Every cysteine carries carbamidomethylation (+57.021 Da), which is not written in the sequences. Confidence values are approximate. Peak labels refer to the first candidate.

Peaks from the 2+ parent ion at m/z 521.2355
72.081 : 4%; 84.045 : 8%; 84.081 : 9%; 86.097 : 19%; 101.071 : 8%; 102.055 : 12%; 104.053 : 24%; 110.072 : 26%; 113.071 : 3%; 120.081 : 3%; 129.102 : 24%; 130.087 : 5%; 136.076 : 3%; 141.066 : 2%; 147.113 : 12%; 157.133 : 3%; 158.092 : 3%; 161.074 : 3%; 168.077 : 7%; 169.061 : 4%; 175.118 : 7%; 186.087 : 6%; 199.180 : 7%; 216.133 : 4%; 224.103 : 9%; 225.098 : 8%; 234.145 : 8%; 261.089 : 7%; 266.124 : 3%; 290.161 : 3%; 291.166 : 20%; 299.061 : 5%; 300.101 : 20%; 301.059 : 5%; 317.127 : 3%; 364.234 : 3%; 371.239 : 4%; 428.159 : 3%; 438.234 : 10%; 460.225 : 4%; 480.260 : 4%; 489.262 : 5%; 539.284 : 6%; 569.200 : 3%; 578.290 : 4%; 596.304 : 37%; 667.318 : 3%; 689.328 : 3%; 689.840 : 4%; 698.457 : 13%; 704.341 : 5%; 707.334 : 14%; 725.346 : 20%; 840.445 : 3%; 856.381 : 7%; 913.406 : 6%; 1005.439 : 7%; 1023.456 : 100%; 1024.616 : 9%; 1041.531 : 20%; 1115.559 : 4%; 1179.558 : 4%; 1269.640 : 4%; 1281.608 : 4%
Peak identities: y1 +K at 147.113 | y2 +S at 234.145 | y3 +G at 291.166 | y4 +F at 438.234 | y5 +T at 539.284 | y6 +G at 596.304 | y7 +E at 725.346 | y8 +M at 856.381 | y9 +G at 913.406 | b2 +QG at 186.087 | b3 +M at 317.127 | y1-18 at 129.102 | y1-17 at 130.087 | y2-18 at 216.133 | y6-18 at 578.290 | y7-18 at 707.334 | b2-18 at 168.077 | b2-17 at 169.061 | b3-17 at 300.101 | b4-18 at 428.159 | a1 at 101.071 | a2 at 158.092 | Imm-E-18 at 84.045 | Imm-K-17 at 84.081 | Imm-E at 102.055 | Imm-M at 104.053 | Imm-F at 120.081
Candidate: QGMEGTFGSK (99%)
Formula: C43H68N12O16S | Calculated monoisotopic mass: 1040.4597 Da | Precursor error: -3.1 ppm | Share of listed intensity explained: 47% | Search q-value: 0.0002 | Order not fixed by the main ion series: none

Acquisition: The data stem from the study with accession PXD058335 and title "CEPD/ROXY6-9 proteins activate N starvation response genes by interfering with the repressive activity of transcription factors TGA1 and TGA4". The specimen is from Arabidopsis thaliana. Sample details: strain: Col-0; material: root; treatment: biotin 150 µM, 1 h; extract: streptavidin pull-down of biotinylated proteins. Cleaved with trypsin. Run on Q Exactive HF. Processing: isotope clusters collapsed and converted to charge 1; other peaks left as measured.